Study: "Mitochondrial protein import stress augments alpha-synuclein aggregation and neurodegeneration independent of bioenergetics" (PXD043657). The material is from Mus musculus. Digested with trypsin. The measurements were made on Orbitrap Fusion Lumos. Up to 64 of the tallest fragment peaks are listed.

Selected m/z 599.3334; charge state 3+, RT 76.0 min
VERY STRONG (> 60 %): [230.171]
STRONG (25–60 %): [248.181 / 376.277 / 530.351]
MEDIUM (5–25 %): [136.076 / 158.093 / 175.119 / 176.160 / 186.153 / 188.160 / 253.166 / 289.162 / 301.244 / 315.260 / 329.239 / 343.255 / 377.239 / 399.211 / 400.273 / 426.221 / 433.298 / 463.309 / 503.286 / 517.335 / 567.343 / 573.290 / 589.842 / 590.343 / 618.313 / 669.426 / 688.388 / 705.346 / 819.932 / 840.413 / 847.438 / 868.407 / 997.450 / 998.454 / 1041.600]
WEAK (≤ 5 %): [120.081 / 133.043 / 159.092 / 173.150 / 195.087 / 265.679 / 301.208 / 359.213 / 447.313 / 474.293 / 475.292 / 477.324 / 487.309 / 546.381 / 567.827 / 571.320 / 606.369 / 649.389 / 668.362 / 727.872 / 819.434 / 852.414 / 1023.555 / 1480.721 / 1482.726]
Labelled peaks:
m/z 376.277: y_1
m/z 433.298: y_2
m/z 530.351: y_3
m/z 265.679: y_3++
m/z 400.273: y_5++
m/z 589.842: y_8++
m/z 343.255: b_1
m/z 503.286: b_2
m/z 618.313: b_3
m/z 705.346: b_4
m/z 868.407: b_5
m/z 997.450: b_6
m/z 669.426: y_4-NH3
m/z 315.260: a_1
m/z 475.292: a_2
m/z 840.413: a_5
m/z 133.043: imm(C(cam))
m/z 136.076: imm(Y)
m/z 230.171: whole tag
m/z 590.343: y_8++ M+1
m/z 998.454: b_6 M+1
Sequences that fit: {"(tmt)-LC(cam)DSYEIRPGK(tmt)": "near certain, 99%"}
Formula: C73[13C]8H132N18[15N]2O23S
Error: +4.4 ppm
Bond coverage: 9 of 10
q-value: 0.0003
From protein: Heterogeneous nuclear ribonucleoprotein Q (Hnrnpr, Q8VHM5)
Position in protein: 225-235
Protein's organism: Mus musculus
Precursor neutral mass: 1794.978 Da